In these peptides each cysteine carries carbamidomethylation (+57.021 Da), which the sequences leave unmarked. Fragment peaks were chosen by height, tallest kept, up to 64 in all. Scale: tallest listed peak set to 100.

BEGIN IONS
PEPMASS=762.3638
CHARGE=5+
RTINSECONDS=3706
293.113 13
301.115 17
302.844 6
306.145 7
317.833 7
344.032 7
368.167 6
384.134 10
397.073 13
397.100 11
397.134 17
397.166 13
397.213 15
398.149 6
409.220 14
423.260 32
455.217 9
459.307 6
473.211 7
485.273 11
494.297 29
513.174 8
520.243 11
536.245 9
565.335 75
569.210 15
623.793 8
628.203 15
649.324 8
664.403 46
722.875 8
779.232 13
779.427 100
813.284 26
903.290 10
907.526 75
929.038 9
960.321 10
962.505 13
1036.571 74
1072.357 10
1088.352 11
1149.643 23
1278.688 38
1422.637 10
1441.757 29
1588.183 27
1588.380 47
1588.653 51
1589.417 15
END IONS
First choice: NADMHEDM[Oxidation]QETAVHTAAAALDKYEIEKDVAAYIK, probability 0.90
Mods: oxidation on M8
Elemental formula: C163H255N43O58S2
Calculated monoisotopic mass: 3806.7768 Da
Error: +1.5 ppm
Share of listed intensity explained: 62%
Bonds covered: 14 of 33
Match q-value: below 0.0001
From protein: Probable dynein light chain (Q94748)
Taxon: Schistosoma mansoni
Neutral mass: 3806.783 Da
Order not fixed by the main ion series: N1-D3, M4-H5, E6-D7, Q9-K22, Y32-K34
Ion assignments:
779.427	y7
907.526	y8
565.335	y5
1036.571	y9
664.403	y6
1278.688	y11
423.260	y3
1441.757	y12
494.297	y4
813.284	b7
1149.643	y10
301.115	b3
569.210	b5
409.220	int(TAVH)
293.113	int(YE)
960.321	b8
384.134	int(DMH)
513.174	int(DMHE)
306.145	int(AAY)
398.149	int(MHE)

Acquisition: Sampled organism(s): Schistosoma mansoni. Digestion was done with trypsin.